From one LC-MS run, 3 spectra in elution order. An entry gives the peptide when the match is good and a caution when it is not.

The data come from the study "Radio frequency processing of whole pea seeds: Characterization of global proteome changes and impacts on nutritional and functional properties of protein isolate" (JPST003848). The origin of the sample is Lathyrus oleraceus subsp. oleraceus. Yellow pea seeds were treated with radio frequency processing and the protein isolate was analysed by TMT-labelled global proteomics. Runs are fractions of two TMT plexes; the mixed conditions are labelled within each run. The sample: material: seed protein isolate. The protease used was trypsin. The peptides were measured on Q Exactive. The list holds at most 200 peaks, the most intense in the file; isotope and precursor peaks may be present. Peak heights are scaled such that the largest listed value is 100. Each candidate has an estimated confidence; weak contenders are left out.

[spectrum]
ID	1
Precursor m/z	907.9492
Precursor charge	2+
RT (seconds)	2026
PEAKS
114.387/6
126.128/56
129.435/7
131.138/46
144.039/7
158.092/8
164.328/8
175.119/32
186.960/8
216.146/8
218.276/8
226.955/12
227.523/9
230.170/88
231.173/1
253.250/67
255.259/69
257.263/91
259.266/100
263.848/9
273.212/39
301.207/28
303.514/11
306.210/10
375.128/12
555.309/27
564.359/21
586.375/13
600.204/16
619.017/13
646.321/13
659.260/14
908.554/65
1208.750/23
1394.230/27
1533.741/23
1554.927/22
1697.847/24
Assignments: -
Top hit: unidentified

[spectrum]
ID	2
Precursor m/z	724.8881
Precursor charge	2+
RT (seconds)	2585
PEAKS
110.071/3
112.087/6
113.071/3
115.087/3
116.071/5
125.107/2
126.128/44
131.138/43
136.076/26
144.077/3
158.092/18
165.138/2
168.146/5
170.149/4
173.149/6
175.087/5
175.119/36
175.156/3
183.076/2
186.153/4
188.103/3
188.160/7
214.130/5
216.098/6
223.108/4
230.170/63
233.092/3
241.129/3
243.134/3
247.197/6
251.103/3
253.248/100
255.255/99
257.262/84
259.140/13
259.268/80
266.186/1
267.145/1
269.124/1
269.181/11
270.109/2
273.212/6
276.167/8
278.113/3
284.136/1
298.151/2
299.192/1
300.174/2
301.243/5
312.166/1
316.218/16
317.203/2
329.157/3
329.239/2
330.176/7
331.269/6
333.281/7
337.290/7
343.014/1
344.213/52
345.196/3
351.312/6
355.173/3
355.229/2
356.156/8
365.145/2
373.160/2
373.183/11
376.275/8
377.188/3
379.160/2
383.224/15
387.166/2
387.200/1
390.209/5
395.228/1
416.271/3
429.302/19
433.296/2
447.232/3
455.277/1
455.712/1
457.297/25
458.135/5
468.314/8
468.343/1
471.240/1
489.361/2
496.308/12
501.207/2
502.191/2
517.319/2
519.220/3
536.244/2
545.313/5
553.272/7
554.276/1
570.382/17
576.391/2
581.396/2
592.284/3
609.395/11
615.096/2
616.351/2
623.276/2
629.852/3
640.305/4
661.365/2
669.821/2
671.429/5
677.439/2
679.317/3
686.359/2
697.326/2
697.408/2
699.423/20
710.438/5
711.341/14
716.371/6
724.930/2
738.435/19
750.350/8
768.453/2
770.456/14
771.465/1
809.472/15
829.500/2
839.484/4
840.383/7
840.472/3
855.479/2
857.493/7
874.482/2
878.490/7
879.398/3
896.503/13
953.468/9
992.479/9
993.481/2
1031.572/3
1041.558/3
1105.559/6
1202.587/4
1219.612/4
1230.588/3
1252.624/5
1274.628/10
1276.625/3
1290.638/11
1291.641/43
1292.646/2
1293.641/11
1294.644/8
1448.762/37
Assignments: -
Top hit: no peptide assigned

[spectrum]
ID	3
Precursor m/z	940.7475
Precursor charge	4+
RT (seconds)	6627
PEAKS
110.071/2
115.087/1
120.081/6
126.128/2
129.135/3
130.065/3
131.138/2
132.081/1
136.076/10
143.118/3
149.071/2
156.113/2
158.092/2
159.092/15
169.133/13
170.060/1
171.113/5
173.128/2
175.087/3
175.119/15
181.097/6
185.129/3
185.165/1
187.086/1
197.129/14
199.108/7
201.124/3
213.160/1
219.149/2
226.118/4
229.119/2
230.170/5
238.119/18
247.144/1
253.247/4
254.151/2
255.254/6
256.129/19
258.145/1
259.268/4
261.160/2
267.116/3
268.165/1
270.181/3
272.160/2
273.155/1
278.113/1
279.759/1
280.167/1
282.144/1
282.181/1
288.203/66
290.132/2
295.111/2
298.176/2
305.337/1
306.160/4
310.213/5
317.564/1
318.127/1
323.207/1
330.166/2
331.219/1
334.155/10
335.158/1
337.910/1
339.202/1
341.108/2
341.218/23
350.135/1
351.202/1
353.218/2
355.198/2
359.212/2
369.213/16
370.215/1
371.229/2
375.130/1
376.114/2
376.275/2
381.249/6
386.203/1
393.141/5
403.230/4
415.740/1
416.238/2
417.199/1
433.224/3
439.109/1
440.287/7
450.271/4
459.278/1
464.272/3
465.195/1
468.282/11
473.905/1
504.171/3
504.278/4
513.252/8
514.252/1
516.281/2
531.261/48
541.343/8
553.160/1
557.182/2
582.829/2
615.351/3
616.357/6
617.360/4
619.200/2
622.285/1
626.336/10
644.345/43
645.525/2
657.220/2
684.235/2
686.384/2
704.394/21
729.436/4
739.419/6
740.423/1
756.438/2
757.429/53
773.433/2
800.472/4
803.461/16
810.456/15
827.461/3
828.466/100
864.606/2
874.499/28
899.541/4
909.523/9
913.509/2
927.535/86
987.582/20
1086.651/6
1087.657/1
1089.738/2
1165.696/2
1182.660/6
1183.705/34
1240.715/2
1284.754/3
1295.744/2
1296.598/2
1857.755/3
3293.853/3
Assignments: -
Top hit: no peptide assigned